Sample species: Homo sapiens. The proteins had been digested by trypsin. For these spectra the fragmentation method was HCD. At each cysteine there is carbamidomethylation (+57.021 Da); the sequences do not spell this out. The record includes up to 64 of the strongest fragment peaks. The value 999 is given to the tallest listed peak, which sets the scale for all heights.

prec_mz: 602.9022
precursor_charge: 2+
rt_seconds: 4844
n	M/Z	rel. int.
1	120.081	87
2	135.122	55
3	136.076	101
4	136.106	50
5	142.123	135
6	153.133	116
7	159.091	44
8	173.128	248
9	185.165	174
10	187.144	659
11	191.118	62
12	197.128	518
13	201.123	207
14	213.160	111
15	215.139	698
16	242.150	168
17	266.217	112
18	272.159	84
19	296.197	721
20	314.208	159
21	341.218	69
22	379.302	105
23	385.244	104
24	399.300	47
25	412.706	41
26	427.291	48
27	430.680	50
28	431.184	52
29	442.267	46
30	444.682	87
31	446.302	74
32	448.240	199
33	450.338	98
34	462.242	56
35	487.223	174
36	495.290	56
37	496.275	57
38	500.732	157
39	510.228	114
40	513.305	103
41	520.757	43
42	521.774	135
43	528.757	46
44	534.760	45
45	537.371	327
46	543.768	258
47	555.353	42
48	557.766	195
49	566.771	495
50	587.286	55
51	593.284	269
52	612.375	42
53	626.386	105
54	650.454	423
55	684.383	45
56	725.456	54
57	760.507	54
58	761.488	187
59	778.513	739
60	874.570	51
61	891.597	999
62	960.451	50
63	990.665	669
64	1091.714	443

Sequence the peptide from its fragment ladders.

The precursor ion at m/z 602.9022 carries charge 2+, so its neutral mass is 1203.790 Da.

We read the y series from the C-terminus, starting from water plus a proton (19.018):
y1 153.133: +134.115 = K(+6.02)
y2 266.217: +113.084 = L/I
y3 379.302: +113.085 = L/I
y4 450.338: +71.036 = A
y5 537.371: +87.033 = S
y6 650.454: +113.083 = L/I
y7 778.513: +128.059 = Q
y8 891.597: +113.084 = L/I
y9 990.665: +99.068 = V
y10 1091.714: +101.049 = T
Gap from the last y ion to MH+: 113.08 = L/I

The b series is read from the N-terminus and starts from a proton (1.007):
b2 215.139: +214.132 = a gap that may be L/I + T (this step gives no order)
b3 314.208: +99.069 = V
b4 427.291: +113.083 = L/I
b5 555.353: +128.062 = Q

This spectrum was matched to ITVLQLSALLK(+6.02), which has a computed mass of 1203.790 Da. The mass differences alone cannot distinguish L from I.

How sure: 0.99
What each peak is: 153.133 y1 | 266.217 y2 | 379.302 y3 | 450.338 y4 | 537.371 y5 | 650.454 y6 | 778.513 y7 | 891.597 y8 | 446.302 y8++ | 990.665 y9 | 1091.714 y10 | 215.139 b2 | 314.208 b3 | 427.291 b4 | 555.353 b5 | 135.122 y1-H2O | 136.106 y1-NH3 | 760.507 y7-H2O | 761.488 y7-NH3 | 874.570 y8-NH3 | 197.128 b2-H2O | 296.197 b3-H2O | 187.144 a2 | 399.300 a4 | 173.128 internal-TV-CO | 185.165 internal-VL-CO | 201.123 internal-TV | 213.160 internal-VL | 242.150 internal-LQ | 272.159 internal-LSA | 341.218 internal-VLQ | 385.244 internal-LSAL | 442.267 internal-TVLQ